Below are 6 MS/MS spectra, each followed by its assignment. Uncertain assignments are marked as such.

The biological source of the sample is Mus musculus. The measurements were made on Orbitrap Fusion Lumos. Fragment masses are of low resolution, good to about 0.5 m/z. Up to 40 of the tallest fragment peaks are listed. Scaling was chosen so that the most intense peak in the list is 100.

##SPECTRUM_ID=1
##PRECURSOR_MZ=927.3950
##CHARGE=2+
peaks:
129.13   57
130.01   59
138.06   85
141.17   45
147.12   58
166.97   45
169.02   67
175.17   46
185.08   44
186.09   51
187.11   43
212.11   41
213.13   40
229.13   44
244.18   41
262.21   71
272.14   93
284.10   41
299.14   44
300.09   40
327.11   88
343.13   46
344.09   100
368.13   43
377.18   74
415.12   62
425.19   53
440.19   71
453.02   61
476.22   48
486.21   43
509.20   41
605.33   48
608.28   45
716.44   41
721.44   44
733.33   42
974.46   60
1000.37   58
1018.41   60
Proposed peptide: GGIDNPAITS[Phospho]DQEVDDK
Posterior probability: 0.55
Runners-up: GGIDNPAIT[Phospho]SDQEVDDK - 0.40
Ion assignments, taking the likeliest candidate: 129.13 [y1-H2O]; 147.12 [y1]; 262.21 [y2]; 343.13 [b4]; 377.18 [y3]; 440.19 [b5-NH3]; 476.22 [y4]; 605.33 [y5]; 608.28 [b7-NH3]; 733.33 [y6]; 1018.41 [y9-H3PO4]

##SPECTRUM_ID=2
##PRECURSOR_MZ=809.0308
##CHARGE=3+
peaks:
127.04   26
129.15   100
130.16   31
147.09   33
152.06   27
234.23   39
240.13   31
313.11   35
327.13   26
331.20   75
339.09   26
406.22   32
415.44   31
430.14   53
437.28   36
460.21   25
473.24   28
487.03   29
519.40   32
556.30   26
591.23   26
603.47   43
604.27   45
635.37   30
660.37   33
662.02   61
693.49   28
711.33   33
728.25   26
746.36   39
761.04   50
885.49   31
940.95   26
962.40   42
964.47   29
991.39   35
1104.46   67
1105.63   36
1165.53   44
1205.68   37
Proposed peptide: KEGDGSATTDAAPATS[Phospho]PKAEEPSK
Posterior probability: 0.85
Runners-up: KEGDGSATTDAAPAT[Phospho]SPKAEEPSK - 0.10
Modifications: phosphorylation on S16 | Cleavages seen: 10 of 23
Ion assignments, taking the likeliest candidate: 129.15 [y1-H2O]; 147.09 [y1]; 234.23 [y2]; 240.13 [b2-H2O]; 331.20 [y3]; 430.14 [b4]; 460.21 [y4]; 556.30 [b6-H2O]; 660.37 [y6]; 728.25 [b8-H2O]; 746.36 [b8]; 885.49 [y8]; 962.40 [b10]; 1104.46 [b12]; 1105.63 [b12 isotope]

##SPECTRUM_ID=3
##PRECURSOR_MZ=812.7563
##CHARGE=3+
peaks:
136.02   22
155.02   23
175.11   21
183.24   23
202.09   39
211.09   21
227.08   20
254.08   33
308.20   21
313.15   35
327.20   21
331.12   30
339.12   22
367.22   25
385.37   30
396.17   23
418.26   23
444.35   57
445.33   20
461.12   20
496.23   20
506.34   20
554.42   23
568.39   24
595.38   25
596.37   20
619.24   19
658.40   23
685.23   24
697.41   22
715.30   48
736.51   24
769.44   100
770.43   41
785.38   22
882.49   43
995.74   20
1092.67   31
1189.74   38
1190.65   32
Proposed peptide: none found

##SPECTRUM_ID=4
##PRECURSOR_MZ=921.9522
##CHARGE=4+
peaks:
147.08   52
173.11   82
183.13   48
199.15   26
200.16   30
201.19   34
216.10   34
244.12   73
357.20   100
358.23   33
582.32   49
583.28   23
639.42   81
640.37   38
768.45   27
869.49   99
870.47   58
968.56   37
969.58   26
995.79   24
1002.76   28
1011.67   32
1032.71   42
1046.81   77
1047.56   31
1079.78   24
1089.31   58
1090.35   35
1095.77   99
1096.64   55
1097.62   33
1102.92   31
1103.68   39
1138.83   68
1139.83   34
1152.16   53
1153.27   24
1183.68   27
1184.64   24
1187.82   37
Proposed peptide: unknown

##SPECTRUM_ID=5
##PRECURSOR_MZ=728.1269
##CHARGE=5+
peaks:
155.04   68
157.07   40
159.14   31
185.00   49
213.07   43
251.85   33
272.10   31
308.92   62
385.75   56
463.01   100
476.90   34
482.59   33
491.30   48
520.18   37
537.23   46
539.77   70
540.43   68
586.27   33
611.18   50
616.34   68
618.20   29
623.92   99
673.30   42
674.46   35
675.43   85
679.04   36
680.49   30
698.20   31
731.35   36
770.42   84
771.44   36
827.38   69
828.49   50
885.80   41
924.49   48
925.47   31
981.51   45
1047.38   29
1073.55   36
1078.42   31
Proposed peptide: no reliable match

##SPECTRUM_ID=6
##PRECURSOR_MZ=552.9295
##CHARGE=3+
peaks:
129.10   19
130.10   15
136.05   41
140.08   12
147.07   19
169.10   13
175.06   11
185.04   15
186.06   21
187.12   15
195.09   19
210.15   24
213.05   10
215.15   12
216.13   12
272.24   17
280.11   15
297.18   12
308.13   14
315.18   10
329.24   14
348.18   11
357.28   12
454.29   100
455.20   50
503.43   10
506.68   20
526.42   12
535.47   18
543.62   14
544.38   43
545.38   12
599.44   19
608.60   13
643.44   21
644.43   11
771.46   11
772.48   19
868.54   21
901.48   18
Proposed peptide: ETLEGQEEVSKLS[Phospho]K
Posterior probability: 0.65
Runners-up: ETLEGQEEVS[Phospho]KLSK - 0.35
Ion assignments, taking the likeliest candidate: 129.10 [y1-H2O]; 147.07 [y1]; 213.05 [b2-H2O]; 216.13 [y2-H3PO4]; 297.18 [y2-NH3]; 329.24 [y3-H3PO4]; 544.38 [y5-H3PO4]; 545.38 [y5-H3PO4 isotope]; 608.60 [y11-H3PO4^2]; 643.44 [y6-H3PO4]; 644.43 [y6-H3PO4 isotope]; 772.48 [y7-H3PO4]; 901.48 [y8-H3PO4]